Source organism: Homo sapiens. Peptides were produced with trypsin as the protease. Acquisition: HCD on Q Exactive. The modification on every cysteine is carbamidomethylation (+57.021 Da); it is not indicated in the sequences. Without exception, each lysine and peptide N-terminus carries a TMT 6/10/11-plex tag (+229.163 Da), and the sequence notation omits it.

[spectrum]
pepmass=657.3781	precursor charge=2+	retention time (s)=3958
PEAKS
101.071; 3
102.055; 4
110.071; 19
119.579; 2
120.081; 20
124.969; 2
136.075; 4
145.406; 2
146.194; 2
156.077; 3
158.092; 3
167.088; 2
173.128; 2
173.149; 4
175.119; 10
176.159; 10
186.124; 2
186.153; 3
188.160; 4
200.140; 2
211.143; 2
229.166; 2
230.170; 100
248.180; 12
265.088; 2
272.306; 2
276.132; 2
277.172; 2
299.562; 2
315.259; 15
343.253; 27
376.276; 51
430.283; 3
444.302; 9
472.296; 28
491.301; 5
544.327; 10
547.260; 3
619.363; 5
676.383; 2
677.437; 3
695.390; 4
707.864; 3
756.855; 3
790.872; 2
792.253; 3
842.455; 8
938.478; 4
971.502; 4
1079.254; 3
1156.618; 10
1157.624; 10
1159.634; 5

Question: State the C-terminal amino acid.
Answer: The residue is lysine (K).

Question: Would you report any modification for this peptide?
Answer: Modifications to report: none.

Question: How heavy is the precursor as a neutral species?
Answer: Take the m/z, subtract 1.00728, multiply what remains by 2, and you get 1312.742 Da.

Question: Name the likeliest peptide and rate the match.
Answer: {"LEFGFDK": "98%"}

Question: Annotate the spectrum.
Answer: 376.28 [y1] | 491.30 [y2] | 695.39 [y4] | 842.46 [y5] | 971.50 [y6] | 343.25 [b1] | 472.30 [b2] | 619.36 [b3] | 676.38 [b4] | 938.48 [b6] | 315.26 [a1] | 444.30 [a2] | 102.06 [immonium E] | 120.08 [immonium F] | 230.17 [intact tag]

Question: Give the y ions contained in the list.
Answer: y1, y2, y4, y5 and y6.

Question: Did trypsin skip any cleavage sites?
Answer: There are none.

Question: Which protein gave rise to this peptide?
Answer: Vitrin (VIT, Q6UXI7), residues 545 to 551.

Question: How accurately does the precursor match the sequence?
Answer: Calculated m/z 657.3789 implies an error of -1.2 ppm.